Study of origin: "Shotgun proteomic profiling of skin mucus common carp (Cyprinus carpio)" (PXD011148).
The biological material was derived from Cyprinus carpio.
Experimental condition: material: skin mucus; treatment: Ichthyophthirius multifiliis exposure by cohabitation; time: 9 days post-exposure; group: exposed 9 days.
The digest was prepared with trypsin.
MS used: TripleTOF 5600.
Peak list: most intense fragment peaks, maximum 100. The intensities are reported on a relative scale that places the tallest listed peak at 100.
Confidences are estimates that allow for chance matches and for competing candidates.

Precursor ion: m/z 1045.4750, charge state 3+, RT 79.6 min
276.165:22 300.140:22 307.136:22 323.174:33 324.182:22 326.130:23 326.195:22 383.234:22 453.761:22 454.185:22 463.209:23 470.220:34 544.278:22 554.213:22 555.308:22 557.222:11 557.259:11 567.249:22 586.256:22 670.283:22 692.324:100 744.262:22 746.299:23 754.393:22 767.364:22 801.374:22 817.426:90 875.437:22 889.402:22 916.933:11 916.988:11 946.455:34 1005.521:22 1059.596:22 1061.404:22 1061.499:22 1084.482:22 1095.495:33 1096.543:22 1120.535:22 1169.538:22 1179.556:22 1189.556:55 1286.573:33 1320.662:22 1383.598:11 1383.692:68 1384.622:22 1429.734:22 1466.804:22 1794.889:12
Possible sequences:
* DNSDFDLLTVSETANEPPQDEGSSLNSPR (0.90)
Modified residues: none
Molecular formula: C129H200N36O55
Intensity explained: 31%
Neutral mass: 3133.403 Da
Fragment ions:
- 692.324: y13++
- 817.426: y8
- 1189.556: y11
- 946.455: y9
- 323.174: internal PPQ
- 1286.573: y12
- 567.249: internal PPQDE
- 1061.499: y10
- 1120.535: b10